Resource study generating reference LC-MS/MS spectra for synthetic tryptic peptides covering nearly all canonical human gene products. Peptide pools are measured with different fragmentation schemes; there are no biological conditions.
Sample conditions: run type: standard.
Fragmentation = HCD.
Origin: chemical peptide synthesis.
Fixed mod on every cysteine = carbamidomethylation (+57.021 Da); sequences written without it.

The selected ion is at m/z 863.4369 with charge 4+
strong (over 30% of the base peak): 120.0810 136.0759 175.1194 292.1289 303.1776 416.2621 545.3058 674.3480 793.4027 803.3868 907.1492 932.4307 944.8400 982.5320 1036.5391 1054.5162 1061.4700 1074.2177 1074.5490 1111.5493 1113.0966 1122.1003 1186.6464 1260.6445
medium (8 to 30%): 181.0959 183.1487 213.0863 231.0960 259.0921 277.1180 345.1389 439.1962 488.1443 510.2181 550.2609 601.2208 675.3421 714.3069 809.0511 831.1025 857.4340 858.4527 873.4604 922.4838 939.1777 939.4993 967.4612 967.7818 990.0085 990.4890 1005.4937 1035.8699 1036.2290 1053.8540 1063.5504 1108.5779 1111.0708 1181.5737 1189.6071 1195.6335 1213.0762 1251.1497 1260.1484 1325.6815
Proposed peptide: ETDCLLTQRLIETLRPFGVFEEEEELQR - almost certain
Modified residues: only the fixed ones | Elemental formula: C150H240N40O51S | Calculated monoisotopic mass: 3449.7137 Da | Bonds covered: 18 of 27
Fragment annotation: y26+++ isotope 1074.5490 | y23+++ 944.8400 | y17++ 1054.5162 | y22+++ 907.1492 | y6 803.3868 | y5 674.3480 | b19-H2O++ 1113.0966 | F immonium 120.0810 | y7 932.4307 | b19++ 1122.1003 | y4 545.3058 | y24+++ 982.5320 | y3 416.2621 | y1 175.1194 | b21++ isotope 1260.6445 | y26+++ 1074.2177 | y2 303.1776 | y8 1061.4700 | b20-H2O++ 1186.6464 | b20++ 1195.6335 | internal FE 277.1180 | y21+++ 873.4604 | b4-H2O 488.1443 | y25+++ 1035.8699 | b21-H2O++ 1251.1497 | b5-H2O 601.2208 | y18++ 1111.0708 | b9-H2O++ 550.2609 | b11-H2O 1325.6815 | internal EE 259.0921 | b6-H2O 714.3069 | b18-H2O++ 1063.5504 | y16++ 990.0085 | b2-H2O 213.0863 | b21++ 1260.1484 | b2 231.0960